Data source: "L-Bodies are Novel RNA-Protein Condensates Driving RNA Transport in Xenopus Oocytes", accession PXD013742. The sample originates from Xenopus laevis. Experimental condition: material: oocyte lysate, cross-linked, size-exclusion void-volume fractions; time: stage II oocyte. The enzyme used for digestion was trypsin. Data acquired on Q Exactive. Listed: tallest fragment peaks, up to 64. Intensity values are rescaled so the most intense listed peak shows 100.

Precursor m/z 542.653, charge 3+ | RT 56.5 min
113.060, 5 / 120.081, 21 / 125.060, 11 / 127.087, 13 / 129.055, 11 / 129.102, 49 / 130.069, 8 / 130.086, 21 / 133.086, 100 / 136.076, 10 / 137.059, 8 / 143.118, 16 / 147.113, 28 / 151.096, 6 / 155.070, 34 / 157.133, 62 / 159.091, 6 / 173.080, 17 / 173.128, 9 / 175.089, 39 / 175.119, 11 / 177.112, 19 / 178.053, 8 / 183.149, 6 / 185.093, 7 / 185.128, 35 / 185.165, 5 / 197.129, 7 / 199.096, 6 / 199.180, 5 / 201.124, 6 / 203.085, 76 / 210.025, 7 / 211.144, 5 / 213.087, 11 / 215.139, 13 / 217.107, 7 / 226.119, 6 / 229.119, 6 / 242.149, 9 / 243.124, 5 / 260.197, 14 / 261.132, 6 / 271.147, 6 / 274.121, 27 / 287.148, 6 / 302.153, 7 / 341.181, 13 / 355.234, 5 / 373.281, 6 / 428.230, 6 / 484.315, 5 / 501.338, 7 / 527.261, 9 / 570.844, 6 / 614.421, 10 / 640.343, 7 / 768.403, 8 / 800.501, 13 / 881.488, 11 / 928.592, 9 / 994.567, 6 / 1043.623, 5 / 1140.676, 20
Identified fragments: 157.133 a2, 129.102 y1-H2O, 185.128 b2, 147.113 y1, 274.121 internal-AMA, 130.086 y1-NH3, 1140.676 y9, 260.197 y2, 341.181 internal-PDK, 800.501 y6, 614.421 y5, 928.592 y7, 527.261 internal-PDKW, 768.403 internal-PDKWIQ, 302.153 internal-MAV, 501.338 y4, 640.343 internal-PDKWI, 159.091 W immonium, 570.844 y9++, 428.230 internal-WIQ, 373.281 y3, 355.234 internal-IQI, 1043.623 y8, 484.315 y4-NH3
Best hit: LAMAVPDKWIQILK - 0.99
Calculated monoisotopic mass: 1624.9375 Da; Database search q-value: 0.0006; Residues the ladder does not order: L1-A2, M3-V5